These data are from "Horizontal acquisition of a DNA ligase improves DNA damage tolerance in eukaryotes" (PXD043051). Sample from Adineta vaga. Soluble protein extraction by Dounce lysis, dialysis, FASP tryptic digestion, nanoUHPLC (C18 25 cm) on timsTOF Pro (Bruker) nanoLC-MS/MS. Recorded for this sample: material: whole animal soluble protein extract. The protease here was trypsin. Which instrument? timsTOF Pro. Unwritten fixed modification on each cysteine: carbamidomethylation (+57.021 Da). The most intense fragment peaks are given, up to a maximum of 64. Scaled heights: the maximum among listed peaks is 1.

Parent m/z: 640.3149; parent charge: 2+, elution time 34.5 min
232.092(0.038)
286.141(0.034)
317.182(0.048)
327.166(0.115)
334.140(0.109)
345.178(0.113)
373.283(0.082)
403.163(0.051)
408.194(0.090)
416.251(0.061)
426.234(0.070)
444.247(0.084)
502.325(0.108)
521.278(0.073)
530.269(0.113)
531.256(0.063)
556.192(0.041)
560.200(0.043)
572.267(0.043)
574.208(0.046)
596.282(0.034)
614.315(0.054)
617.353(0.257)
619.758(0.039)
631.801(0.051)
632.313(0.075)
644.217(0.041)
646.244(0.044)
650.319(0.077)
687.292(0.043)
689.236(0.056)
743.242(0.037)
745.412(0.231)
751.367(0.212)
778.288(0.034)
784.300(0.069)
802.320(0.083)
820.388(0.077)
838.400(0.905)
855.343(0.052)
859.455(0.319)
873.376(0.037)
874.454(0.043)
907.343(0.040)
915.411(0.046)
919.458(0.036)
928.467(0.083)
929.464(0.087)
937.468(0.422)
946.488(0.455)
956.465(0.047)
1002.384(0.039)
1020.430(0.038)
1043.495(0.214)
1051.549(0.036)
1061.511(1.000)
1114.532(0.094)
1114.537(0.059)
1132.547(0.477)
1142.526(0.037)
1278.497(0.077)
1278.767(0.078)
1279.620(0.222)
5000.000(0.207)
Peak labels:
373.28	y3 +LIK
502.33	y4 +E
617.35	y5 +D
745.41	y6 +Q
859.46	y7 +N
946.49	y8 +S
1061.51	y9 +D
531.26	y9²⁺
1132.55	y10 +A
334.14	b3 +FAD
907.34	b8
1020.43	b9 +L
928.47	y8-H2O
929.46	y8-NH3
1043.50	y9-H2O
1114.54	y10-H2O
403.16	b4-H2O
646.24	b6-NH3
631.80	parent-NH3²⁺
1279.62	parent
Likeliest peptide: FADSNQDELIK - 0.99
PTMs: none
Share of listed intensity explained: 49%
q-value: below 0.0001
Measured neutral mass: 1278.615 Da
Order not fixed by the main ion series: I10-K11